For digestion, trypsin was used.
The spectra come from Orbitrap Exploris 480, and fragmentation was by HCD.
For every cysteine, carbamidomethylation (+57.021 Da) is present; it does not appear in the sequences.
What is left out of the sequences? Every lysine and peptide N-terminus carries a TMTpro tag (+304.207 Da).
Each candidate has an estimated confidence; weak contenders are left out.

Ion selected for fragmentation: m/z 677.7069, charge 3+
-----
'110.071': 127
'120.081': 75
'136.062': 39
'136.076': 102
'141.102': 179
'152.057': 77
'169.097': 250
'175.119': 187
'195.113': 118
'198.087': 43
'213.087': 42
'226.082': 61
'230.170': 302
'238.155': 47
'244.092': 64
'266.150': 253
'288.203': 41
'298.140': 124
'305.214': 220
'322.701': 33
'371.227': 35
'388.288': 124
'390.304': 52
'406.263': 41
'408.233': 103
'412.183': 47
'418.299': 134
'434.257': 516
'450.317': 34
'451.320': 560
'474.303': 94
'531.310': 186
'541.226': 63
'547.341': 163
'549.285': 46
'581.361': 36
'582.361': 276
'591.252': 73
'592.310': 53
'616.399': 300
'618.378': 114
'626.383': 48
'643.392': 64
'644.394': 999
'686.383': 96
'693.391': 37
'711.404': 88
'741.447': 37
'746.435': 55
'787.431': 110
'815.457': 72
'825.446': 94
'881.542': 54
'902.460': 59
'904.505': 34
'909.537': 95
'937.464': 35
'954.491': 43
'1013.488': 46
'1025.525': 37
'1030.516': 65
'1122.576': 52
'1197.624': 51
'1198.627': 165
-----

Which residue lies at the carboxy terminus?
It is lysine (K).

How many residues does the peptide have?
Number of residues: 13.

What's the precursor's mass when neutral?
Take the m/z, subtract 1.00728, multiply what remains by 3, and you get 2030.099 Da.

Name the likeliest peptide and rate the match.
#1 EPLPPAPAENEMK | 99%

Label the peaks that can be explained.
141.102 = int. PA-CO, 169.097 = int. PA, 195.113 = int. PP, 226.082 = int. EN-H2O, 244.092 = int. EN, 266.150 = int. PPA, 298.140 = int. PAE, 305.214 = intact tag, 406.263 = a1+, 412.183 = int. PAEN, 434.257 = b1+, 451.320 = y1+, 531.310 = b2+, 541.226 = int. PAENE, 582.361 = y2+, 616.399 = a3+, 626.383 = b3-H2O+, 644.394 = b3+, 693.391 = y3-H2O+, 711.404 = y3+, 741.447 = b4+, 825.446 = y4+, 881.542 = a6+, 909.537 = b6+, 937.464 = y5-NH3+, 954.491 = y5+, 1025.525 = y6+, 1122.576 = y7+

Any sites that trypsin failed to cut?
No, none.

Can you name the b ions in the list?
b1, b2, b3, b4 and b6.

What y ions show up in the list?
y1, y2, y3, y4, y5, y6 and y7.

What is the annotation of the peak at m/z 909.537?
The m/z 909.537 peak is b6+, meaning the first 6 residues (EPLPPA), charge 1+.